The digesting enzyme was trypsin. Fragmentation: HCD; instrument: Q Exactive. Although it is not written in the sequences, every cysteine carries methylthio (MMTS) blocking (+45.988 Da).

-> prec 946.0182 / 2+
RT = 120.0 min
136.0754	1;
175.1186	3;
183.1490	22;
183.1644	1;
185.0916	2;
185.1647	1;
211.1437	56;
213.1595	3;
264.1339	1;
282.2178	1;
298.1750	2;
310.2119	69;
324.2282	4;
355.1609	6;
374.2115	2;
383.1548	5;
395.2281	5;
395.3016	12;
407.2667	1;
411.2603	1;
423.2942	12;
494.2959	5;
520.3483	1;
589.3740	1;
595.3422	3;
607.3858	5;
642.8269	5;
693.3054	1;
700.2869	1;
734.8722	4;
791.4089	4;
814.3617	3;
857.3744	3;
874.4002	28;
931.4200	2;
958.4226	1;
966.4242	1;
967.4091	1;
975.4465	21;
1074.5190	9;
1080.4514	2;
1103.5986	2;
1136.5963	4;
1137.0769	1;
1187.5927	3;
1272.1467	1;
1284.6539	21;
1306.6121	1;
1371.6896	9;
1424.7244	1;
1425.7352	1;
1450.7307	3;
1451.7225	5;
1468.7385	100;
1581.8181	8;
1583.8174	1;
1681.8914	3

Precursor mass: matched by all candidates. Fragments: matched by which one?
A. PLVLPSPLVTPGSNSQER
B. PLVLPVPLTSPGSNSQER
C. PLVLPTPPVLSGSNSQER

PLVLPSPLVTPGSNSQER, option A. Matched b and y ions by option: 17 for A, 11 for B and 10 for C.

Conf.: near certain
Fragment ions: 175.1186 is y1 +R, 874.4002 is y8, 975.4465 is y9 +T, 1074.5190 is y10 +V, 1187.5927 is y11 +L, 1284.6539 is y12 +P, 642.8269 is y12++, 1371.6896 is y13 +S, 1468.7385 is y14 +P, 734.8722 is y14++, 1581.8181 is y15 +L, 791.4089 is y15++, 211.1437 is b2 +PL, 310.2119 is b3 +V, 423.2942 is b4 +L, 520.3483 is b5 +P, 607.3858 is b6 +S, 857.3744 is y8-NH3, 958.4226 is y9-NH3, 1450.7307 is y14-H2O, 1451.7225 is y14-NH3, 589.3740 is b6-H2O, 183.1490 is a2, 282.2178 is a3, 395.3016 is a4, 185.0916 is internal-PS, 185.1647 is internal-LV-CO, 213.1595 is internal-LV, 298.1750 is internal-LPS, 395.2281 is internal-LPSP, 411.2603 is internal-PLVT, 494.2959 is internal-PSPLV, 595.3422 is internal-PSPLVT